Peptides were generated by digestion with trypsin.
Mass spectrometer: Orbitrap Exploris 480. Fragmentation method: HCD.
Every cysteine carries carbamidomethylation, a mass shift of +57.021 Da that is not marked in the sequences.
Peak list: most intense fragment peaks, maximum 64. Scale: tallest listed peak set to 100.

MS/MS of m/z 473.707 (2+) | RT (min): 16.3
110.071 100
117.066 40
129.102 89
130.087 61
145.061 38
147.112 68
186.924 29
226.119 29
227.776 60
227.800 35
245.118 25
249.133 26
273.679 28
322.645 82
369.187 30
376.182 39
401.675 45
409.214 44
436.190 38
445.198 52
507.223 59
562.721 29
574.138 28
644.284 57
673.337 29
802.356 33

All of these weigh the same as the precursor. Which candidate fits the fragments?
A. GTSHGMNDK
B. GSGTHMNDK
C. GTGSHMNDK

It's B: GSGTHMNDK. Matching the b and y ions to the spectrum gives 4 for A, 9 for B and 6 for C.

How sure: 0.99
Labelled peaks:
- 110.071: imm(H)
- 129.102: y(1)-H2O+
- 322.645: y(5)++
- 147.112: y(1)+
- 130.087: y(1)-NH3+
- 507.223: y(4)+
- 644.284: y(5)+
- 445.198: y(8)++
- 401.675: y(7)++
- 117.066: a(2)+
- 376.182: y(3)+
- 145.061: b(2)+
- 436.190: y(8)-H2O++
- 802.356: y(7)+